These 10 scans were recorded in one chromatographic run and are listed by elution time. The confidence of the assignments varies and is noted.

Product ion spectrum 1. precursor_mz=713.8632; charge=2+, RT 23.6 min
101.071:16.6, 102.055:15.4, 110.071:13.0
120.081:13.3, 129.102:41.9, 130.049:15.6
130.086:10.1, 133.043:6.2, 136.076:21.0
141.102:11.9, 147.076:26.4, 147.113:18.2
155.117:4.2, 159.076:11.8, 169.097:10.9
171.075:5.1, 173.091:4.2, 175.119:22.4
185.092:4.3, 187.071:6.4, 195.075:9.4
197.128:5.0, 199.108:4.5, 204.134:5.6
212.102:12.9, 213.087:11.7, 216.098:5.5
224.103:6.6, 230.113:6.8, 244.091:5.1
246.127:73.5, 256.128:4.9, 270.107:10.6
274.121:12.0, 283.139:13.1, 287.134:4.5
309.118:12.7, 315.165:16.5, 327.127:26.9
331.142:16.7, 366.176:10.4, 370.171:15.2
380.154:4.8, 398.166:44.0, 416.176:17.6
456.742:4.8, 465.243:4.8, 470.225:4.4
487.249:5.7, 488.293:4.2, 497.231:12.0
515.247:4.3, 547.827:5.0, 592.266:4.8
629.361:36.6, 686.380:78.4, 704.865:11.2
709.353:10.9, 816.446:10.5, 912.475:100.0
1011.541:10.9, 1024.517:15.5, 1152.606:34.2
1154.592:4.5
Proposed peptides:
- EGTGAVPE[Carbamidomethyl]PGQTVK [35%]
What each peak is:
y8 912.475
b5-H2O 398.166
y1-H2O 129.102
y6 629.361
b4-H2O 327.127
y1 147.113
b5 416.176
imm Q 101.071
a1 102.055
internal PGQ 283.139
internal TGA-H2O 212.102
b6-H2O 497.231
a2 159.076
y9 1011.541
b3-H2O 270.107
y1-NH3 130.086
internal TGA 230.113
b2 187.071
a6 487.249
internal GTG 216.098
y8²⁺ 456.742
internal GQT 287.134
b6 515.247

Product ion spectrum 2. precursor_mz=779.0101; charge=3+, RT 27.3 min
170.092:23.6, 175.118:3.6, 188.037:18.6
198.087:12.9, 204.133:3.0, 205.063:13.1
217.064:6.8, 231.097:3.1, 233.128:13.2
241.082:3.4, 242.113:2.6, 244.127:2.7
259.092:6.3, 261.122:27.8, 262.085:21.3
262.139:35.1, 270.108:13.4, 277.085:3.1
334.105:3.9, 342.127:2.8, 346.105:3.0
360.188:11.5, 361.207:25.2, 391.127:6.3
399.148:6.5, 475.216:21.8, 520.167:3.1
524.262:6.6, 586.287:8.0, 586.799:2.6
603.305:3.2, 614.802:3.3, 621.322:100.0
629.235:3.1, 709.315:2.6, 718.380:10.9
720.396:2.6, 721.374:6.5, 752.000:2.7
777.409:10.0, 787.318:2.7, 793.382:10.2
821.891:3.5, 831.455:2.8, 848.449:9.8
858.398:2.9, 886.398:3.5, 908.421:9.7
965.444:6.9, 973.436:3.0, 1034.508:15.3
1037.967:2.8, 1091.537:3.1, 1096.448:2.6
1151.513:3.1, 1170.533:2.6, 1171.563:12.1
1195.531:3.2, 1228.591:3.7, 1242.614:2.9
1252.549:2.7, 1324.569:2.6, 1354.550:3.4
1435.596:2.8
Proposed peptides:
- [Carbamidomethyl]-GM[Oxidation]EETEGTNAAHGEAGVPYVDK [45%]
- GM[Oxidation]E[Carbamidomethyl]ETEGTNAAHGEAGVPYVDK [20%]
- GM[Oxidation]EE[Carbamidomethyl]TEGTNAAHGEAGVPYVDK [10%]
These differ only in where the modification sits.
What each peak is (best match):
y5 621.322
y2 262.139
internal PY 261.122
y3 361.207
internal PYVD 475.216
b2 262.085
y10 1034.508
internal PY-CO 233.128
b2-CH4SO 198.087
y11 1171.563
internal VPY 360.188
y16²⁺ 793.382
y7 777.409
y8 848.449
y18²⁺ 908.421
y11²⁺ 586.287
y4 524.262
b3 391.127
internal EE 259.092
internal EE-H2O 241.082
y5-H2O 603.305
internal M[Oxidation]E 277.085
b4 520.167
internal ET 231.097
y12 1242.614
y2-H2O 244.127
y6 720.396

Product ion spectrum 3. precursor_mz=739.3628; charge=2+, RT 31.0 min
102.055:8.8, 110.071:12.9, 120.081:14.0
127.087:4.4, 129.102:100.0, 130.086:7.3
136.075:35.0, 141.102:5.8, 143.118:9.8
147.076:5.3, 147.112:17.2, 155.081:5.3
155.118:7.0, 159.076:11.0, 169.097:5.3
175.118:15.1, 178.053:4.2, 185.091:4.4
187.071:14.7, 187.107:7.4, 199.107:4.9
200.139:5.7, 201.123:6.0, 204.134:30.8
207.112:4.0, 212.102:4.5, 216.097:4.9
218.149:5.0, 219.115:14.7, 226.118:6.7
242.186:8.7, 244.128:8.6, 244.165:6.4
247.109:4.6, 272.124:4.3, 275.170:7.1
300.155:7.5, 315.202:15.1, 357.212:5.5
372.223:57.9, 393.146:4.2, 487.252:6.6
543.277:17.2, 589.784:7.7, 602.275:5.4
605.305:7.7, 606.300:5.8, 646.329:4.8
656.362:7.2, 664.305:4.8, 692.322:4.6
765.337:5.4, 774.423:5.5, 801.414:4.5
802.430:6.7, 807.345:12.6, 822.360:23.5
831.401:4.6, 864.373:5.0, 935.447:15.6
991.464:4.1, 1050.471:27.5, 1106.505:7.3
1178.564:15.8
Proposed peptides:
- DAIKDIGYDD[Carbamidomethyl]PAK [30%]
What each peak is:
y1-H2O 129.102
imm Y 136.075
y9 1050.471
y7 822.360
b5 543.277
y1 147.112
y10 1178.564
y8 935.447
y3 315.202
b2 187.071
a2 159.076
y10²⁺ 589.784
b3 300.155
y1-NH3 130.086
b6 656.362
y4 487.252
y2-NH3 201.123
y2-H2O 200.139
internal IKD 357.212
y6 765.337
y5 602.275
y2 218.149
y11²⁺ 646.329
b9 991.464

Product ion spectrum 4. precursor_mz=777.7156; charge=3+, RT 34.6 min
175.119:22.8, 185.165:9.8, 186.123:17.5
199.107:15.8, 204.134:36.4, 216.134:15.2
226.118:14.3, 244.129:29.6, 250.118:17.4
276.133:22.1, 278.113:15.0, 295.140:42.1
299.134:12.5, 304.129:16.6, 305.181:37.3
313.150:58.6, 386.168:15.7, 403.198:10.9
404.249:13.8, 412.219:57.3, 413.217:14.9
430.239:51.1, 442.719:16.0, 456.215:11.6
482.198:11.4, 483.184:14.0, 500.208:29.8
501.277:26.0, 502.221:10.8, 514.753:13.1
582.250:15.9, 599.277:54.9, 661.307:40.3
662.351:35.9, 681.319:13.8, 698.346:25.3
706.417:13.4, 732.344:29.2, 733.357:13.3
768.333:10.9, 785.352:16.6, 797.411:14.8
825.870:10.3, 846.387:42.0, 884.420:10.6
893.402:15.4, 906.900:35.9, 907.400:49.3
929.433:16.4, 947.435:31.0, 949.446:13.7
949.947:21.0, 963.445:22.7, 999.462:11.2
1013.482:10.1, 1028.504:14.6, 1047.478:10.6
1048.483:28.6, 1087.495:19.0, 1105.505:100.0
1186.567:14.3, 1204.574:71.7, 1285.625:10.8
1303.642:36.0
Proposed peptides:
- [Carbamidomethyl]-VSSVPSNSNVVVGTTNAC[Carbamidomethyl]APSAR [70%]
What each peak is:
y11 1105.505
y12 1204.574
b3-H2O 313.150
b4-H2O 412.219
internal PSNSNV 599.277
y4 430.239
y8 846.387
y6 661.307
y13 1303.642
y9 947.435
internal PSNSN 500.208
b2 244.129
y7 732.344
y10 1048.483
y5 501.277
y1 175.119
y11-H2O 1087.495
b9 929.433
internal PSNS 386.168
a2 216.134
y4-NH3 413.217
b10 1028.504
b2-H2O 226.118
y12-H2O 1186.567
internal PSN 299.134
y13-H2O 1285.625

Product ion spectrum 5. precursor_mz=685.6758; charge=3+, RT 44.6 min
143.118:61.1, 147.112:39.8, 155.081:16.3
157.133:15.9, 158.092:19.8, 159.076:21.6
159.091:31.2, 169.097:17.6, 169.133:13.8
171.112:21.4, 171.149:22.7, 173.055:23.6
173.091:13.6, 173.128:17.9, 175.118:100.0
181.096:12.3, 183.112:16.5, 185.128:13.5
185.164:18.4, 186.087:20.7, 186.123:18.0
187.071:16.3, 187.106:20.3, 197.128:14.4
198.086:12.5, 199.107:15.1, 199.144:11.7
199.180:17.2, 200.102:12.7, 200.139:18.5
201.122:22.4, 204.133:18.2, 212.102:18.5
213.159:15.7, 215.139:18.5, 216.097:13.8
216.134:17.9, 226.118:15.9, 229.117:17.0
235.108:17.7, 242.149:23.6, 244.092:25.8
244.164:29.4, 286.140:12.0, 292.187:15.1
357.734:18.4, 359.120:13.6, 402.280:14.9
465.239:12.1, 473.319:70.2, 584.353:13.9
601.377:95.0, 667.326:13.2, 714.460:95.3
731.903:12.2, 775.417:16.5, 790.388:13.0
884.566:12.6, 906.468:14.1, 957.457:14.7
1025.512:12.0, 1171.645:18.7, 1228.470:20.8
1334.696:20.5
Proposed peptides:
- GDADFSKYGDDGILQAVK[Formyl]K [80%]
- GDADFSKYGDDGILQAVKK[Formyl] [10%]
These differ only in where the modification sits.
What each peak is (best match):
y6 714.460
y5 601.377
y1 147.112
b3 244.092
b2 173.055
b12 1228.470
y12 1334.696
y11 1171.645
y6²⁺ 357.734
y14²⁺ 775.417
y16²⁺ 906.468
a3 216.097
b4 359.120
y8 884.566
y13²⁺ 731.903
internal DGI 286.140

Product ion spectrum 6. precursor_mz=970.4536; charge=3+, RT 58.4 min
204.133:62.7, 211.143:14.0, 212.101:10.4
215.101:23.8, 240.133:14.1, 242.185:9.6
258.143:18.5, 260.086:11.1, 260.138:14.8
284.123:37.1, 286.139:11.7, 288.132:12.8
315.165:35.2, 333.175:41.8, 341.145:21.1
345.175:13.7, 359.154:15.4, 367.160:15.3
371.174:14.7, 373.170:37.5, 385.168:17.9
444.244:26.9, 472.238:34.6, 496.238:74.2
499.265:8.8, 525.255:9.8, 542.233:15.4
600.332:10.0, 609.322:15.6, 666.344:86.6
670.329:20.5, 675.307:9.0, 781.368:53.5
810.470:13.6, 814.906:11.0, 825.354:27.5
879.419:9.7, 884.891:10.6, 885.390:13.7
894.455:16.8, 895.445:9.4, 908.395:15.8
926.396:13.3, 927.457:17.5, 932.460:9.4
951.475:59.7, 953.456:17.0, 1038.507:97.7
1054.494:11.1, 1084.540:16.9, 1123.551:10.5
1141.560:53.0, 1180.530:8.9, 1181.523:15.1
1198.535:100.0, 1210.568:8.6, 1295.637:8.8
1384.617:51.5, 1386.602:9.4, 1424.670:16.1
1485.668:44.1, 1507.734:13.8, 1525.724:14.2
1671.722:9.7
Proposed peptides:
- VDSGLKPLC[Carbamidomethyl]GGGPGETWC[Carbamidomethyl]SGLDGLYE[Carbamidomethyl]K [55%]
- VDSGLKPLC[Carbamidomethyl]GGGPGETWC[Carbamidomethyl]SGLDGLYEK[Carbamidomethyl] [20%]
These differ only in where the modification sits.
What each peak is (best match):
y10 1198.535
y9 1038.507
y5 666.344
y3 496.238
y8 951.475
y6 781.368
b12 1141.560
y11 1384.617
y12 1485.668
y2 333.175
internal DSGL 373.170
b3-H2O 284.123
y2-H2O 315.165
b5 472.238
a5 444.244
b2 215.101
b4-H2O 341.145
internal SGL 258.143
internal PGET 385.168
b11 1084.540
y7 894.455
b15 1424.670
y4 609.322
internal PLC[Carbamidomethyl]GGG 542.233
b4 359.154
internal TW-CO 260.138
internal PLC[Carbamidomethyl] 371.174
b16 1525.724
internal SGL-H2O 240.133
internal PL 211.143
y15²⁺ iso1 885.390
b8 810.470
internal TW 288.132
internal GLD 286.139
internal DSG 260.086
y15²⁺ 884.891
b12-H2O 1123.551
internal GGP 212.101
b6 600.332
y14 1671.722
internal LK 242.185
y10-H2O 1180.530
internal KPLC[Carbamidomethyl] 499.265
b14 1295.637

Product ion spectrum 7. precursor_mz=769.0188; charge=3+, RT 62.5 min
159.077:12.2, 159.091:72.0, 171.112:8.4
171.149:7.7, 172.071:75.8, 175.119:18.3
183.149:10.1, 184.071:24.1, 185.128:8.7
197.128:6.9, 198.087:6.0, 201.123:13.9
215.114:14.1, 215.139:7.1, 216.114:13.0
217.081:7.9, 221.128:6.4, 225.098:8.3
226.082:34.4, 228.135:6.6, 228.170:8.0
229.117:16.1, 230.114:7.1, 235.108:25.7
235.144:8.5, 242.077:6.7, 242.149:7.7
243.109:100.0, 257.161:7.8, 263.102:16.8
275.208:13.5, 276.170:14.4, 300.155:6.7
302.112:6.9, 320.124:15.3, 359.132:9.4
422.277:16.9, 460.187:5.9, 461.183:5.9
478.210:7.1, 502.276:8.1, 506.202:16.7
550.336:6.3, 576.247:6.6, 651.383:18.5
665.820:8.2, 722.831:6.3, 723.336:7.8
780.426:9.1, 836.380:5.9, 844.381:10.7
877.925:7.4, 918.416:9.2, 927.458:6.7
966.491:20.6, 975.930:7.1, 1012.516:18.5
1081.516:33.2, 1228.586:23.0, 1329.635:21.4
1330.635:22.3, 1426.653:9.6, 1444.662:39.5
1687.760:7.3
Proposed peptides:
- NGAIDFGWDTFDE[Carbamidomethyl]ETQFKK [70%]
What each peak is:
b3 243.109
b2 172.071
imm W 159.091
y11 1444.662
b3-NH3 226.082
y8 1081.516
internal DF-CO 235.108
y9 1228.586
y10 iso1 1330.635
y10 1329.635
y7 966.491
y5 651.383
y3 422.277
internal DF 263.102
internal DFGW 506.202
internal ID 229.117
internal DFG 320.124
internal FK 276.170
a3 215.114
internal ID-CO 201.123
y2 275.208
y13²⁺ 844.381
y11-H2O 1426.653
internal GWD 359.132
y6 780.426
internal AI 185.128
b3-H2O 225.098
internal DT 217.081
y11²⁺ iso1 723.336
internal GAI 242.149
y13 1687.760
internal TQ 230.114
internal WD 302.112
internal AID 300.155
y11²⁺ 722.831
y4 550.336
internal GWDT 460.187

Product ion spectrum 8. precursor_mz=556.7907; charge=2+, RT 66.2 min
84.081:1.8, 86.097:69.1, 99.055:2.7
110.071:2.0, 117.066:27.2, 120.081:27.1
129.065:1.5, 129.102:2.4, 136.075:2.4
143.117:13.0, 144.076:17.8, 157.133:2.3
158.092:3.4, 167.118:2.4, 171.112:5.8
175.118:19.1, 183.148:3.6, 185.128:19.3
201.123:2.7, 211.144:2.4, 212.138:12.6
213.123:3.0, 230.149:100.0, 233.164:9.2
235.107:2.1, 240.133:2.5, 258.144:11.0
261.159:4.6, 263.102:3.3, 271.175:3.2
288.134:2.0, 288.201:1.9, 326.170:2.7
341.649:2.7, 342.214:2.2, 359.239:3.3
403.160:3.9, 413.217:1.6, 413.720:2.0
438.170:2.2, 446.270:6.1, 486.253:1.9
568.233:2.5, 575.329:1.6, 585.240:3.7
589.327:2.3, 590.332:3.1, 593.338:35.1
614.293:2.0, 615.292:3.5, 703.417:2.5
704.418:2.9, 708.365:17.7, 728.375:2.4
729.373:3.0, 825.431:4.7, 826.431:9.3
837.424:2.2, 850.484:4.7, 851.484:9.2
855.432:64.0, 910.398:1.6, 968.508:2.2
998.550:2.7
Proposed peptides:
- [Carbamidomethyl]-SIFDFSAIR [85%]
What each peak is:
a2 230.149
imm L/I 86.097
y7 855.432
y5 593.338
a1 117.066
imm F 120.081
internal AI 185.128
y1 175.118
y6 708.365
b2 258.144
internal IF-CO 233.164
y4 446.270
internal IF 261.159
y1-NH3 158.092
internal FD 263.102
y3 359.239
y2-NH3 271.175
b2-H2O 240.133
internal AI-CO 157.133
y7-H2O 837.424
y3-NH3 342.214
y8 968.508
internal FS 235.107
y2 288.201
y5-H2O 575.329

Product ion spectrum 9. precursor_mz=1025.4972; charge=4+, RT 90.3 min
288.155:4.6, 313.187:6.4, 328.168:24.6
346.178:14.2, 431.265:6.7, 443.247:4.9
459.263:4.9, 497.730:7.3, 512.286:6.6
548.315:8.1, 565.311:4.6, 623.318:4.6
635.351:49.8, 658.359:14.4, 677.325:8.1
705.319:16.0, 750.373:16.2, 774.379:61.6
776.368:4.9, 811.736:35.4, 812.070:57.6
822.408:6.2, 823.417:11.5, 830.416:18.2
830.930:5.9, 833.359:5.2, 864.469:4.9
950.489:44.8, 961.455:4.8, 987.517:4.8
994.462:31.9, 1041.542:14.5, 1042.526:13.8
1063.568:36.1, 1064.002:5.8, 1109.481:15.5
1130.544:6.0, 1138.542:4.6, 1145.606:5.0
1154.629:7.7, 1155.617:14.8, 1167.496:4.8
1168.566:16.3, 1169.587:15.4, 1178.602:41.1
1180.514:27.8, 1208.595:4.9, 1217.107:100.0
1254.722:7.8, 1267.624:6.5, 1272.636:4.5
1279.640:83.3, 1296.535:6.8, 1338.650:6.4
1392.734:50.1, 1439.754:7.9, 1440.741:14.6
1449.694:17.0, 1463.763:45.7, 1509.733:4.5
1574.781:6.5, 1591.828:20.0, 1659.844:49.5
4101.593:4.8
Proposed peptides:
- TSVATNMAFEDELGAQPPLGFFDPLGLVADGDQEKFDR isolated at M+1 [60%]
- TSVATNMAFEN[Deamidated]ELGAQPPLGFFDPLGLVADGDQEKFDR isolated at M+1 [25%]
- TSVATNMAFENELGAQPPLGFFDPLGLVADGDQEKFDR isolated at M+2 [5%]
What each peak is (best match):
y22²⁺ 1217.107
y22³⁺ iso1 812.070
y15 1659.844
y22³⁺ 811.736
y8 994.462
y10 1180.514
y15²⁺ 830.416
y13 1449.694
y21²⁺ 1168.566
b7 705.319
y9 1109.481
y6 iso1 823.417
y5-NH3 677.325
y8²⁺ 497.730
b12 1296.535
internal PPLGF 512.286
y6 822.408
b8 776.368
y22-NH3²⁺ 1208.595
b11 1167.496
y17²⁺ 961.455
b3 288.155
y4 565.311
y23-NH3²⁺ 1272.636

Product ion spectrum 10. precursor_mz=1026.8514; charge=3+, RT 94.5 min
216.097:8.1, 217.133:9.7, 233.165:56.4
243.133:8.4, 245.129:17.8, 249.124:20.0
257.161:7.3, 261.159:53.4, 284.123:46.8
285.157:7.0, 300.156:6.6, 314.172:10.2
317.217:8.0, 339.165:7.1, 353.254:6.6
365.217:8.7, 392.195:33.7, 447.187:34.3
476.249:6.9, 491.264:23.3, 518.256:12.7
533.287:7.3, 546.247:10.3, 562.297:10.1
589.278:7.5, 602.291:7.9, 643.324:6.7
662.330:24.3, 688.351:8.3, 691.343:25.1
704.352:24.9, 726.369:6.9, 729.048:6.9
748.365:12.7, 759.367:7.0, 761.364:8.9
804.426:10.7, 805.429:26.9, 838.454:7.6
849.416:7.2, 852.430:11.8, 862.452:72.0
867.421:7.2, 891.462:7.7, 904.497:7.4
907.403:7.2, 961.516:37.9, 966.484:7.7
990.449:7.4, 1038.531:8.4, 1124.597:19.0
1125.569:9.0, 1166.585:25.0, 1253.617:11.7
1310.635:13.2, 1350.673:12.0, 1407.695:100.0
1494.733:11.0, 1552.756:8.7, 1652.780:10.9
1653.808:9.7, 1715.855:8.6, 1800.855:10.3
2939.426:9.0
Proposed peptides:
- FLSQPFFVAEIFTGSPGEYVSLED[Carbamidomethyl]TIK [40%]
- FLSQPFFVAEIFTGSPGEYVSLEDTIK[Carbamidomethyl] [15%]
These differ only in where the modification sits.
What each peak is (best match):
y12 1407.695
y7 862.452
a2 233.165
b2 261.159
internal PGE 284.123
y8 961.516
internal PGEY 447.187
internal PFF 392.195
internal PFFVAE 691.343
b10 1166.585
y12²⁺ 704.352
y5 662.330
internal PFFV 491.264
internal FT 249.124
y9 1124.597
internal PF 245.129
y11 1310.635
y10 1253.617
y13 1494.733
y15 1652.780
internal AEI 314.172
internal PFFVA 562.297
b15-H2O 1653.808
internal PF-CO 217.133
internal EI 243.133
internal SQ 216.097
y4 533.287
b7-H2O 849.416
b4 476.249
internal VAE 300.156

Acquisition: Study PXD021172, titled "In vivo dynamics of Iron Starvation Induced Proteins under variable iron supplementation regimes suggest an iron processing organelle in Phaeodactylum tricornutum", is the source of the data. Sample: Phaeodactylum tricornutum. Experimental condition: material: cells. The proteins had been digested by trypsin. Run on Q Exactive Plus.